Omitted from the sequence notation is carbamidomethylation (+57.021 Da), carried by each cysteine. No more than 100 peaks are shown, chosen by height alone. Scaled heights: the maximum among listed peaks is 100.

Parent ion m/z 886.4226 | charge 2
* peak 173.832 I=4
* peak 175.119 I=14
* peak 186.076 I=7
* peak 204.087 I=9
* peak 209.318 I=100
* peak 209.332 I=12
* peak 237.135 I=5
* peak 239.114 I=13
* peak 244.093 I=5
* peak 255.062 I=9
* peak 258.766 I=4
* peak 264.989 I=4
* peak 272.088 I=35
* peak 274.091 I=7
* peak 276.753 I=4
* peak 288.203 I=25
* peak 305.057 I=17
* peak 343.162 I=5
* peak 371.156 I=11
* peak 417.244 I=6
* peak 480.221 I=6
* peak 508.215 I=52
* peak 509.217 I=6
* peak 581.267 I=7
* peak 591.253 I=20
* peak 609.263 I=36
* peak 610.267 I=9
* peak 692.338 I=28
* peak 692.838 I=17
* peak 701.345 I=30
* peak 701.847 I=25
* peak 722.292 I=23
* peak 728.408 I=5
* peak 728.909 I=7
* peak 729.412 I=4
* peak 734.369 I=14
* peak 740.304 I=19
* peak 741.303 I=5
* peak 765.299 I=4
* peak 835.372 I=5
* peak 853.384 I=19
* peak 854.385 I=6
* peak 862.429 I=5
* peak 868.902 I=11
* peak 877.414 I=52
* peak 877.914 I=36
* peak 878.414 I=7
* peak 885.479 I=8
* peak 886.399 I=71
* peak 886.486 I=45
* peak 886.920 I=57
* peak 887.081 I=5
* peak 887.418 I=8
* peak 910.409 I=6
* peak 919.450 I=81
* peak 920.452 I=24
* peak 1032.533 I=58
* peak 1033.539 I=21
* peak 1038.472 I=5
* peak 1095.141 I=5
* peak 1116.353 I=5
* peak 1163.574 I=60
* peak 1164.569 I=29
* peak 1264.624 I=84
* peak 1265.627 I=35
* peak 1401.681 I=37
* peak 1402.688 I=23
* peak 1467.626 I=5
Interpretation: [Formyl]-NEVHTMLGQSTEEIR (0.90)
Mods: formylation on the N-terminus
Molecular formula: C72H118N22O28S
Calculated monoisotopic mass: 1770.8207 Da
Cleavages seen: 11 of 14
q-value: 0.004
Interpreted peaks: 175.119 -> y1, 237.135 -> internal VH, 239.114 -> internal HT, 244.093 -> a2, 255.062 -> b2-NH3, 272.088 -> b2, 288.203 -> y2, 343.162 -> a3, 371.156 -> b3, 417.244 -> y3, 480.221 -> a4, 508.215 -> b4, 509.217 -> b4 13C, 581.267 -> a5, 591.253 -> b5-H2O, 609.263 -> b5, 610.267 -> b5 13C, 692.338 -> y12-H2O++, 692.838 -> y12-H2O++ 13C, 701.345 -> y12++, 701.847 -> y12++ 13C, 722.292 -> b6-H2O, 734.369 -> y6, 740.304 -> b6, 741.303 -> b6 13C, 835.372 -> b7-H2O, 853.384 -> b7, 854.385 -> b7 13C, 862.429 -> y7, 877.414 -> p-H2O++, 877.914 -> p-H2O++ 13C, 878.414 -> p-H2O++ 13C2, 910.409 -> b8, 919.450 -> y8, 920.452 -> y8 13C, 1032.533 -> y9, 1033.539 -> y9 13C, 1038.472 -> b9, 1163.574 -> y10, 1164.569 -> y10 13C, 1264.624 -> y11, 1265.627 -> y11 13C, 1401.681 -> y12, 1402.688 -> y12 13C

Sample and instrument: The sample was sourced from Mus musculus. Sample conditions: material: cerebrospinal fluid. Enzymatic digestion was performed using trypsin. Mass spectrometer: Q Exactive HF. Fragmentation method: HCD.